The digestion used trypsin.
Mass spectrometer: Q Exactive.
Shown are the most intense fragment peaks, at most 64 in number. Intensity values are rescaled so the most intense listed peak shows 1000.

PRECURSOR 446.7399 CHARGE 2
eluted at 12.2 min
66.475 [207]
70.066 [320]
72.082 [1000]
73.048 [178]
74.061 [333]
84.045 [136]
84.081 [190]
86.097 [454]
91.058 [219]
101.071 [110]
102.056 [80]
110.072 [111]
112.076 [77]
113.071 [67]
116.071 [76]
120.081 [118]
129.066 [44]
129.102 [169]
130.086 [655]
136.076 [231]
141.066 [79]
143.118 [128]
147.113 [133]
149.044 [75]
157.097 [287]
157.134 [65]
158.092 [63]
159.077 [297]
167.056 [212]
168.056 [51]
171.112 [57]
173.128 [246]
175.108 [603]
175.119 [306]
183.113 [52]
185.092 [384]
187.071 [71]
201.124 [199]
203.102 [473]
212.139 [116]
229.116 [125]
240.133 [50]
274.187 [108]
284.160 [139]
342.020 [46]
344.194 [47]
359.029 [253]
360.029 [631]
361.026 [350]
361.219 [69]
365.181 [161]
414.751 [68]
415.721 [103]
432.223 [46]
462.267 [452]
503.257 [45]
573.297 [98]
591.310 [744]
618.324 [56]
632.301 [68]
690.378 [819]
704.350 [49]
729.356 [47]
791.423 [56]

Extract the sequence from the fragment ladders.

A precursor at m/z 446.7399 with charge 2+ means a neutral mass of 891.465 Da.

In the y series, reading runs from the C-terminus and begins at water plus a proton (19.018):
y1 175.119: +156.101 = R
y2 274.187: +99.068 = V
y3 361.219: +87.032 = S
y4 462.267: +101.048 = T
y5 591.310: +129.043 = E
y6 690.378: +99.068 = V
y7 791.423: +101.045 = T
Subtracting the last y ion from MH+: 101.05 = T

The peptide that matches is TTVETSVR, with a calculated mass of 891.466 Da.

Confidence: 99%
Interpreted peaks: 72.08 is V immonium, 74.06 is a1, 84.05 is E-H2O immonium, 102.06 is E immonium, 158.09 is y1-NH3, 173.13 is internal TV-CO, 175.11 is a2, 175.12 is y1, 183.11 is internal TV-H2O, 185.09 is b2-H2O, 201.12 is internal TV, 203.10 is b2, 229.12 is internal VE, 274.19 is y2, 284.16 is b3-H2O, 344.19 is y3-NH3, 361.22 is y3, 462.27 is y4, 573.30 is y5-H2O, 591.31 is y5, 690.38 is y6, 791.42 is y7